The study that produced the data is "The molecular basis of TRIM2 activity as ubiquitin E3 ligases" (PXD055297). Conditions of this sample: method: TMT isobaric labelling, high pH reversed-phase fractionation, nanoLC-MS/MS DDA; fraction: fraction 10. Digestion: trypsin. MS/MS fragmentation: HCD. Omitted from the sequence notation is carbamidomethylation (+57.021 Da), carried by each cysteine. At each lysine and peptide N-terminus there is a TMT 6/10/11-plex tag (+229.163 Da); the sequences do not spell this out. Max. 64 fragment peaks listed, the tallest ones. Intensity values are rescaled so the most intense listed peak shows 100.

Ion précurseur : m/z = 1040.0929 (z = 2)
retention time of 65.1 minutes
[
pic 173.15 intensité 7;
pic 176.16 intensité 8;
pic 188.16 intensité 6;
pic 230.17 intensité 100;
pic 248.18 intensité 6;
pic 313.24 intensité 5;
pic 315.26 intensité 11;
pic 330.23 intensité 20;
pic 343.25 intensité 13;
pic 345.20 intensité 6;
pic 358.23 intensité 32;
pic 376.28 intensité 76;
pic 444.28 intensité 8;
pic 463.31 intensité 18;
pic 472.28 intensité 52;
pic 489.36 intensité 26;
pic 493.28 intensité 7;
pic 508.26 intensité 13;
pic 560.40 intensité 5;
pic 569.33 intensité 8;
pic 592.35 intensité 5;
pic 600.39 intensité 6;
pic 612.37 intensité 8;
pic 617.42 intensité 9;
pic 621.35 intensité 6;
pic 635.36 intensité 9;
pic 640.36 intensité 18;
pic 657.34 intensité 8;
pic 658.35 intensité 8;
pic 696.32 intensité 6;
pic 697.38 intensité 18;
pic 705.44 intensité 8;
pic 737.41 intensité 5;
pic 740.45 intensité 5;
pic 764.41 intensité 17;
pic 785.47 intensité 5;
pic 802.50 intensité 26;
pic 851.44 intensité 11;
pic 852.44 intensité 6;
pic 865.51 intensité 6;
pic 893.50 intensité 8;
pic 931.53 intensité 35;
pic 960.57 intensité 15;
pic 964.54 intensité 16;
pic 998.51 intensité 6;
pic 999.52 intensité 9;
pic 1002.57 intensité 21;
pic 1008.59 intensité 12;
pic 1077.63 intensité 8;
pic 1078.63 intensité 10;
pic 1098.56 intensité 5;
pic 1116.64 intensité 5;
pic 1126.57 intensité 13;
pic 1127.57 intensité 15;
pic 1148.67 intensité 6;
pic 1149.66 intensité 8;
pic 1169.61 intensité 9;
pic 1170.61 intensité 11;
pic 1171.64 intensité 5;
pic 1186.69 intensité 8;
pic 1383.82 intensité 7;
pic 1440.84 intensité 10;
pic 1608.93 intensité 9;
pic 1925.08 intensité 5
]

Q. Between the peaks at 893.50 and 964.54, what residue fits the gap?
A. Delta = 71.04; match: alanine (A) (residue mass 71.04).

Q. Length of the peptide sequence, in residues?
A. It contains 16 residues.

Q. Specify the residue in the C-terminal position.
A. Lysine, K.

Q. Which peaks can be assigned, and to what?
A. y1+ = 376.28 | y2+ = 463.31 | y3+ = 592.35 | y4+ = 705.44 | y6+ = 931.53 | y7+ = 1002.57 | y9+ = 1186.69 | b1+ = 358.23 | b2+ = 472.28 | b3+ = 569.33 | b4+ = 640.36 | b5+ = 697.38 | b7+ = 893.50 | b8+ = 964.54 | b9+ = 1077.63 | b10+ = 1148.67 | a1+ = 330.23 | a2+ = 444.28 | a4+ = 612.37 | a7+ = 865.51 | internal PAGPVA = 493.28 | tag ion = 230.17 | b9+ M+1 = 1078.63 | b10+ M+1 = 1149.66

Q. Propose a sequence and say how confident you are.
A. QNPAGPVAIAPELESK
Estimated confidence: firm, 99%

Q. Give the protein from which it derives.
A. Neutral amino acid transporter A (Slc1a4, O35874, Mus musculus), residues 513 to 528.

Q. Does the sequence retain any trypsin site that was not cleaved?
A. No missed cleavages.

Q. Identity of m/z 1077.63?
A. The peak at m/z 1077.63 belongs to b9+, i.e. the first 9 residues (QNPAGPVAI), charge 1+.